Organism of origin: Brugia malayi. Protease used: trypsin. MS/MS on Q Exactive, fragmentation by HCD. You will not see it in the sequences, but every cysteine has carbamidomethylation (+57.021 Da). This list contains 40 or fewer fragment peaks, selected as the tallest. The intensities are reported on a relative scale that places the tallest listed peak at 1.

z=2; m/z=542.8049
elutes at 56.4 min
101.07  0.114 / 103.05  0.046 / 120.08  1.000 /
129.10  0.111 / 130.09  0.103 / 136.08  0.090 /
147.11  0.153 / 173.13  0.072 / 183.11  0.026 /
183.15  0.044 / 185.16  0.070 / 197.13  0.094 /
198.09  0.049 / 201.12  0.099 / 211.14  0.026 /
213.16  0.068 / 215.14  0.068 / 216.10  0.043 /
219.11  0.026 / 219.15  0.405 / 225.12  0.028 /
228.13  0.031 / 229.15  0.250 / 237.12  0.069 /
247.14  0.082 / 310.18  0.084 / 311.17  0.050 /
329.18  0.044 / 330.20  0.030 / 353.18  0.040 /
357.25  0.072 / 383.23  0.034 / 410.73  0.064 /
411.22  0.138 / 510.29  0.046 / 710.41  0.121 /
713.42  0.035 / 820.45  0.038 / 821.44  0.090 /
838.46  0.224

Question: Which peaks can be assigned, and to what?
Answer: 147.11 (y1 +K) | 310.18 (y2 +Y) | 411.22 (y3 +T) | 510.29 (y4 +V) | 710.41 (y6 +SL) | 838.46 (y7 +Q) | 247.14 (b2 +FV) | 129.10 (y1-H2O) | 130.09 (y1-NH3) | 820.45 (y7-H2O) | 821.44 (y7-NH3) | 410.73 (y7-H2O^2) | 219.15 (a2) | 173.13 (int SL-CO) | 183.11 (int SL-H2O) | 185.16 (int LV-CO) | 198.09 (int QS-H2O) | 201.12 (int SL) | 213.16 (int LV) | 216.10 (int QS) | 228.13 (int VQ) | 311.17 (int QSL-H2O) | 329.18 (int QSL) | 101.07 (imm(Q)) | 120.08 (imm(F)) | 136.08 (imm(Y))

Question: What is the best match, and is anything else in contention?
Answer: FVQSLVTYK
Match probability: 99%
Other possibilities: none found